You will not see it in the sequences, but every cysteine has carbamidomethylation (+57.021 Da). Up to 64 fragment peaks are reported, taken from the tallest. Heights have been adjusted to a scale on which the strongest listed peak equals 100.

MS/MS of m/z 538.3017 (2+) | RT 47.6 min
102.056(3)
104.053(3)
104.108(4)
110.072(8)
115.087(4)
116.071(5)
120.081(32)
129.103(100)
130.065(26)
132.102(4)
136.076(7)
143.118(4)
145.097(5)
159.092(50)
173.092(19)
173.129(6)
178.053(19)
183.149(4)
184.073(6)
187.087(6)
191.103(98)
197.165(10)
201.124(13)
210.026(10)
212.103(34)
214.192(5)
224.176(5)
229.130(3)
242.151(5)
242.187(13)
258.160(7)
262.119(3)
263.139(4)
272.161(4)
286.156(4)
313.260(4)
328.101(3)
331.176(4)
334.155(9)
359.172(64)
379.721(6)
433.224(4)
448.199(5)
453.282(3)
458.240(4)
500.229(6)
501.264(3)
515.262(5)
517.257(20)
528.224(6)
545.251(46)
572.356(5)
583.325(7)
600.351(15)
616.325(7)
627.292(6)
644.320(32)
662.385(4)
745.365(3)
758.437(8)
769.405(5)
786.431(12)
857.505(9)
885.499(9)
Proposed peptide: KIPNFWVTA - 0.99
Formula: C53H78N12O12
Precursor error: +2.4 ppm
Share of listed intensity explained: 54%
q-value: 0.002
Organism: Macrostomum lignano
Order not fixed by the main ion series: K1-I2, P3-N4, T8-A9
Fragment matches: 191.103 [y2] | 242.187 [b2] | 453.282 [b4] | 600.351 [b5] | 786.431 [b6] | 885.499 [b7] | 173.092 [y2-18] | 272.161 [y3-18] | 458.240 [y4-18] | 224.176 [b2-18] | 583.325 [b5-17] | 769.405 [b6-17] | 214.192 [a2] | 572.356 [a5] | 758.437 [a6] | 857.505 [a7] | 359.172 [internal PNF] | 433.224 [internal FWV] | 448.199 [internal NFW] | 545.251 [internal PNFW] | 644.320 [internal PNFWV] | 745.365 [internal PNFWVT] | 120.081 [immonium F] | 159.092 [immonium W]

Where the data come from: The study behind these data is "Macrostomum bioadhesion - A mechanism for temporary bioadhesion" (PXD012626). Organism(s): Macrostomum lignano. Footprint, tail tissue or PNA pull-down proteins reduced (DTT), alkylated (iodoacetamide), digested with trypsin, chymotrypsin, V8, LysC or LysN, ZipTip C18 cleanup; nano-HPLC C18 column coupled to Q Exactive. The protease used was Lys-N. Precursors were fragmented using HCD; instrument: Q Exactive.